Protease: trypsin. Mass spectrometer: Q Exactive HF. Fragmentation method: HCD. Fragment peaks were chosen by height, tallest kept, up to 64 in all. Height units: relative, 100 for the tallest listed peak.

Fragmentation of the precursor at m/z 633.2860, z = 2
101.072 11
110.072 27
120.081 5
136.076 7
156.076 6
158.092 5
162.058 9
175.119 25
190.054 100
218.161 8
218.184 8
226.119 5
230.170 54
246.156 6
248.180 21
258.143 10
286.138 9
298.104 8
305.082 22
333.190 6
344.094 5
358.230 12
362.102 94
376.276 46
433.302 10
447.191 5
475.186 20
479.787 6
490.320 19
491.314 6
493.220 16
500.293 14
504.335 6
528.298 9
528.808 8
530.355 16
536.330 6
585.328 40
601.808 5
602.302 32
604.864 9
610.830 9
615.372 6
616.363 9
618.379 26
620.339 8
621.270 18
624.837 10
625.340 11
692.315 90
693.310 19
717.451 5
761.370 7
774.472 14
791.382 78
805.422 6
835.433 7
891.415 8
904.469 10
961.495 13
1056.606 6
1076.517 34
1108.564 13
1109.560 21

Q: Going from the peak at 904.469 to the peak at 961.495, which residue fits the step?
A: Between the peaks lies a gap of 57.026, matching glycine (G), for which the residue mass is 57.021.

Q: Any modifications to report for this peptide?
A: Yes, list acetylation on the N-terminus, oxidation on M1 and carbamidomethylation on C8.

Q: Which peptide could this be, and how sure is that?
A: [+42.0106]-M[+15.9949]DGLVAQC[+57.0215]SAR 99%

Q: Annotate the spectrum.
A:
m/z 175.119: y1
m/z 246.156: y2
m/z 333.190: y3
m/z 493.220: y4
m/z 692.315: y6
m/z 791.382: y7
m/z 904.469: y8
m/z 961.495: y9
m/z 1076.517: y10
m/z 190.054: b1
m/z 305.082: b2
m/z 362.102: b3
m/z 475.186: b4
m/z 158.092: y1-17
m/z 298.104: b3-64
m/z 344.094: b3-18
m/z 162.058: a1
m/z 447.191: a4
m/z 286.138: int. DGL
m/z 101.072: Q immonium

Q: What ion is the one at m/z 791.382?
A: At m/z 791.382: y7, corresponding to the last 7 residues (VAQCSAR), charge 1+.

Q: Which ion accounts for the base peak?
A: Identity of m/z 190.054: b1 - the first residue (M), charge 1+.

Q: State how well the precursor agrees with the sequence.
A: The deviation from the calculated m/z of 633.2843 is +2.7 ppm.

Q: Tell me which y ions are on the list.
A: y1, y2, y3, y4, y6, y7, y8, y9 and y10.